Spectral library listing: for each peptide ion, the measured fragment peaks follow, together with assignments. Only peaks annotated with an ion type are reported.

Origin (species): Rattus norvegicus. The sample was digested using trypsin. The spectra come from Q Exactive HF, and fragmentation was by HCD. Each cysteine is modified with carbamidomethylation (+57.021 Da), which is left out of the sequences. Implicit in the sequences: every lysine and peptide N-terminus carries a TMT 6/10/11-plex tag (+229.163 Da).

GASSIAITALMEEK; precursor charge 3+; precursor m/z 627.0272
376.276 <100> "y1"
716.415 <95> "b6"
634.362 <79> "y3"
230.171 <68> "tag ion"
765.401 <68> "y4"
645.379 <59> "b5"
505.319 <55> "y2"
878.492 <27> "y5"
532.293 <20> "b4"
829.505 <16> "b7"
616.356 <13> "y3-H2O"
102.056 <13> "imm. E"
104.054 <13> "imm. M"
1050.582 <11> "y7"
949.523 <10> "y6"
Match probability: 0.99

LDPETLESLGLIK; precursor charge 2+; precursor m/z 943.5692
458.282 <100> "b2"
376.276 <56> "y1"
230.170 <39> "tag ion"
1428.853 <35> "y11"
934.553 <15> "precursor-H2O^2"
659.465 <13> "y4"
343.256 <12> "b1"
859.578 <9> "y6"
489.359 <8> "y2"
706.421 <7> "y11-NH3^2"
1027.559 <6> "b7"
988.631 <6> "y7"
315.260 <4> "a1"
1397.775 <4> "b11"
1227.675 <4> "b9"
1543.851 <4> "y12"
898.526 <4> "b6"
1202.757 <4> "y9"
684.375 <4> "b4"
602.452 <3> "y3"
Match probability: 0.99

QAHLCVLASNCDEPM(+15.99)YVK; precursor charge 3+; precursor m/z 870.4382
469.759 <100> "b6^2"
376.276 <91> "y1"
420.224 <86> "b5^2"
818.499 <79> "y5-CH4SO"
882.497 <76> "y5"
441.752 <74> "y5^2"
526.300 <57> "b7^2"
638.409 <56> "y3"
475.345 <49> "y2"
561.819 <40> "b8^2"
1051.594 <37> "b7"
566.325 <36> "b3"
679.410 <31> "b4"
938.509 <29> "b6"
1122.629 <28> "b8"
230.170 <27> "tag ion"
245.097 <25> "internal PM(+15.99)"
839.444 <22> "b5"
799.892 <20> "b12^2"
596.331 <17> "b9-H2O^2"
409.752 <17> "y5-CH4SO^2"
864.407 <17> "b13^2"
1727.810 <14> "b13"
1126.560 <13> "y7"
340.208 <13> "b4^2"
721.448 <12> "y4-CH4SO"
1062.567 <11> "y7-CH4SO"
429.266 <11> "b2"
283.666 <11> "b3^2"
1011.541 <11> "y6"
1423.671 <10> "y10-CH4SO"
785.443 <9> "y4"
993.532 <9> "y6-H2O"
742.369 <9> "b11^2"
947.543 <8> "y6-CH4SO"
Match probability: 0.99